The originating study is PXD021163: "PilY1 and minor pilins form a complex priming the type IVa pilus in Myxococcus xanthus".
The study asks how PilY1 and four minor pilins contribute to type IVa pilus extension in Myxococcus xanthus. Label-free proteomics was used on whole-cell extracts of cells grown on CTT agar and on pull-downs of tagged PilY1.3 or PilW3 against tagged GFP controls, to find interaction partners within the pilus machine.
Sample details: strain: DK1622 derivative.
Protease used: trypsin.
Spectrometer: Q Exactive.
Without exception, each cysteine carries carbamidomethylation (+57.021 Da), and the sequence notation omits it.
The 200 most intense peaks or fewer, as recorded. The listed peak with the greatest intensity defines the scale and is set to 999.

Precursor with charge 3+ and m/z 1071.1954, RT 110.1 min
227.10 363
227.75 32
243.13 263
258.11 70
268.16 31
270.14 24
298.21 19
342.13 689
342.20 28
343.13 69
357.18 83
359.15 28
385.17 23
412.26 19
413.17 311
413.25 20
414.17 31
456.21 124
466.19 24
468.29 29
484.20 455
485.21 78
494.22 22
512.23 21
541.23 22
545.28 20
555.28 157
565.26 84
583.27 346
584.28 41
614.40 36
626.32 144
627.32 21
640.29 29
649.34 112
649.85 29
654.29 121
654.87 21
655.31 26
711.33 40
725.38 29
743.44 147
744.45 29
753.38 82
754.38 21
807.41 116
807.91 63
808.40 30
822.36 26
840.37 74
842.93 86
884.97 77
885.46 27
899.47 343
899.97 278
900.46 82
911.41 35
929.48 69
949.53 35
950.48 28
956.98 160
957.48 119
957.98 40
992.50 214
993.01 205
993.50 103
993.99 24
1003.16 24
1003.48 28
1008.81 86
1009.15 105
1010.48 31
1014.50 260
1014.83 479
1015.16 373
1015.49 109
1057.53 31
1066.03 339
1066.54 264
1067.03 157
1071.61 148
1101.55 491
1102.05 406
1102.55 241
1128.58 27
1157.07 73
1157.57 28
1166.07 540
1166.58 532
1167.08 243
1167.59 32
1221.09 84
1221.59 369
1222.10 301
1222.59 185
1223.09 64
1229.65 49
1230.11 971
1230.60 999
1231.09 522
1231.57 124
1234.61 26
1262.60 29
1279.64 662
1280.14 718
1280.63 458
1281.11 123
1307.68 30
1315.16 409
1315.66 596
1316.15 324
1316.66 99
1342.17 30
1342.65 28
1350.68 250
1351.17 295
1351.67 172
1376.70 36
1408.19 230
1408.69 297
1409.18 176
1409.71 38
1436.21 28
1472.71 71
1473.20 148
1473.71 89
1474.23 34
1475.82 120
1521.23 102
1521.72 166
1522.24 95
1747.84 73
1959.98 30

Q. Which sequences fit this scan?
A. GLPEDAAVQEAFADLAGQMPGREDEAIAALR
Estimated confidence: 99%
Other contenders: none in contention

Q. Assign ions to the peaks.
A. int PE = 227.10, int QE = 258.11, b3 = 268.16, int PED = 342.13, int PED isotope = 343.13, int VQE = 357.18, int PEDA = 413.17, y4-NH3 = 413.25, int PEDA isotope = 414.17, int PEDAA = 484.20, int PEDAA isotope = 485.21, b5-H2O = 494.22, b5 = 512.23, a6 = 555.28, b6-H2O = 565.26, b6 = 583.27, b6 isotope = 584.28, y6 = 614.40, y12^2 = 649.34, y12^2 isotope = 649.85, a8 = 725.38, y7 = 743.44, y7 isotope = 744.45, b8 = 753.38, b8 isotope = 754.38, y15^2 = 807.41, y15^2 isotope = 807.91, y15^2 2nd isotope = 808.40, y16^2 = 842.93, y17^2 = 899.47, y17^2 isotope = 899.97, y17^2 2nd isotope = 900.46, y18^2 = 956.98, y18^2 isotope = 957.48, y18^2 2nd isotope = 957.98, y19^2 = 992.50, y19^2 isotope = 993.01, b10 = 1010.48, y29^3 = 1014.50, y29^3 isotope = 1014.83, y29^3 2nd isotope = 1015.16, y29^3 3rd isotope = 1015.49, y20-NH3^2 = 1057.53, y20^2 = 1066.03, y20^2 isotope = 1066.54, y20^2 2nd isotope = 1067.03, y21^2 = 1101.55, y21^2 isotope = 1102.05, y21^2 2nd isotope = 1102.55, y22-H2O^2 = 1157.07, y22-H2O^2 isotope = 1157.57, y22^2 = 1166.07, y22^2 isotope = 1166.58, y22^2 2nd isotope = 1167.08, y22^2 3rd isotope = 1167.59, y23-H2O^2 = 1221.09, y23-NH3^2 = 1221.59, y23-NH3^2 isotope = 1222.10, y23-NH3^2 2nd isotope = 1222.59, y23-NH3^2 3rd isotope = 1223.09, y23^2 = 1230.11, y23^2 isotope = 1230.60, y23^2 2nd isotope = 1231.09, y24^2 = 1279.64, y24^2 isotope = 1280.14, y24^2 2nd isotope = 1280.63, y25^2 = 1315.16, y25^2 isotope = 1315.66, y25^2 2nd isotope = 1316.15, y25^2 3rd isotope = 1316.66, y26-NH3^2 = 1342.17, y26^2 = 1350.68, y27^2 = 1408.19, y27^2 isotope = 1408.69, y28^2 = 1472.71, y28^2 isotope = 1473.20, y28^2 2nd isotope = 1473.71, y29^2 = 1521.23, y29^2 isotope = 1521.72